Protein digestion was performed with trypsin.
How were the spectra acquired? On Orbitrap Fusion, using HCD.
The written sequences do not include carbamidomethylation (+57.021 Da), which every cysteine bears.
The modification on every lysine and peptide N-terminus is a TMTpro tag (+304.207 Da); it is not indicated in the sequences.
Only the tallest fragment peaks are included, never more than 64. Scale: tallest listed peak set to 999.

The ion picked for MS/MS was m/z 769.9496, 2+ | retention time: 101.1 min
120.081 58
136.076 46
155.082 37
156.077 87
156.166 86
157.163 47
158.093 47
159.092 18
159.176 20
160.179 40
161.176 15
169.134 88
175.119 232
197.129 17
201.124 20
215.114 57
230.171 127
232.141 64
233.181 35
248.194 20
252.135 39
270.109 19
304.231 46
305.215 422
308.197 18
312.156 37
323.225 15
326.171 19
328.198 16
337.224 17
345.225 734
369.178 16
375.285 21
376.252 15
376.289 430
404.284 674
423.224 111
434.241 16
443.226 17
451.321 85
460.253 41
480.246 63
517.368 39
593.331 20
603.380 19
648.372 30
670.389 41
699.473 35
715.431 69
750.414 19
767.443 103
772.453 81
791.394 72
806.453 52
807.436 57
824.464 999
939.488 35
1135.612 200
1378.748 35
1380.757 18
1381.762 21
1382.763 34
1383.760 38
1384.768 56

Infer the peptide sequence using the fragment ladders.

With m/z 769.9496 and charge 2+, the precursor has a neutral mass of 1537.885 Da.

y ions: C-terminus first, starting mass water plus a proton (19.018):
y1 175.119: +156.101 = R
y2 232.141: +57.022 = G
y3 345.225: +113.084 = L/I
y4 460.253: +115.028 = D
y6 670.389: +210.136 = perhaps L/I + P (order unknown)
y7 767.443: +97.054 = P
y8 824.464: +57.021 = G
y9 939.488: +115.024 = D
y11 1135.612: +196.124 = perhaps P + V (order unknown)
What remains between the final y ion and the whole peptide (MH+)? 403.28 = V with the terminal +304.21

Stepping through the b ions from the N-terminus, beginning from a proton (1.007):
b1 404.284: +403.277 = V with the terminal +304.21
b(n) 715.431: +311.147 = an open gap
b(n) 772.453: +57.022 = G

So far the sequence reads V<196.124>DGP<210.136>DLGR, with masses in place of the unread parts. L is written for L/I.

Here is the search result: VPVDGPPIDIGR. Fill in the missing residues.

- PV: calculated 196.121, observed 196.124
- PI: calculated 210.137, observed 210.136
The whole peptide comes to 1537.879 Da, against 1537.885 measured.

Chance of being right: 99%
Ions assigned:
- GP internal, 155.08
- y1-NH3, 158.09
- PV-CO internal, 169.13
- y1, 175.12
- PV internal, 197.13
- y2-NH3, 215.11
- y2, 232.14
- GPP internal, 252.14
- DGP internal, 270.11
- tag ion, 305.22
- PPI internal, 308.20
- PVD internal, 312.16
- PID internal, 326.17
- y3-NH3, 328.20
- y3, 345.23
- PVDG internal, 369.18
- a1, 376.29
- b1, 404.28
- PPID internal, 423.22
- y4-NH3, 443.23
- y4, 460.25
- PPIDIG internal, 593.33
- y6, 670.39
- b4, 715.43
- y7-NH3, 750.41
- y7, 767.44
- b5, 772.45
- y8-H2O, 806.45
- y8-NH3, 807.44
- y8, 824.46
- y9, 939.49
- y11, 1135.61